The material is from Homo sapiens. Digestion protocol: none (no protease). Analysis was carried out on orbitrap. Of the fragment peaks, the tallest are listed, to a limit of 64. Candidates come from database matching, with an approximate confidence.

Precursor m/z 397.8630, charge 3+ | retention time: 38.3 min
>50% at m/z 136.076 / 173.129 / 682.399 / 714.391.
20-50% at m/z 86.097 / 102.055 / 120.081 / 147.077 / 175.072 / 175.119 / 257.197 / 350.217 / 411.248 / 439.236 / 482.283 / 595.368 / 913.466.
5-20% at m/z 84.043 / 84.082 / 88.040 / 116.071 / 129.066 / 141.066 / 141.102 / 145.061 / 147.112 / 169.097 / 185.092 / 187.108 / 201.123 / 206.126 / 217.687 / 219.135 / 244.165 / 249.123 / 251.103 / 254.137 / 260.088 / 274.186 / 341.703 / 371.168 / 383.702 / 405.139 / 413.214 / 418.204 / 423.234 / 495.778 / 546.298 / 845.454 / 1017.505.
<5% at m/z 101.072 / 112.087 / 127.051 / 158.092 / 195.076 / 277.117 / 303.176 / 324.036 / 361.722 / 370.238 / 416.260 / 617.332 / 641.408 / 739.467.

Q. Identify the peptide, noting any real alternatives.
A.
- SSGDYSLAHVR [0.99]

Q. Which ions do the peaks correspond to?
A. 175.12 [y1]; 274.19 [y2]; 411.25 [y3]; 206.13 [y3 2+]; 482.28 [y4]; 595.37 [y5]; 682.40 [y6]; 341.70 [y6 2+]; 845.45 [y7]; 423.23 [y7 2+]; 1017.51 [y9]; 175.07 [b2]; 158.09 [y1-NH3]; 147.08 [a2]; 127.05 [internal SG-H2O]; 145.06 [internal SG]; 173.13 [internal SL-CO]; 201.12 [internal SL]; 251.10 [internal YS]; 260.09 [internal SGD]; 86.10 [immonium L/I]; 88.04 [immonium D]; 112.09 [immonium R-NH3]; 136.08 [immonium Y]

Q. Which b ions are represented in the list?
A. b2.

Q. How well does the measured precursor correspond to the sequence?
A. Theoretical m/z = 397.8633, thus error = -0.7 ppm.

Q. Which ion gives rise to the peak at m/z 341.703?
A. Ion: y6 2+. m/z: 341.703. Corresponds to the last 6 residues (SLAHVR), charge 2+.

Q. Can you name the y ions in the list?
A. y1, y2, y3, y4, y5, y6, y7 and y9.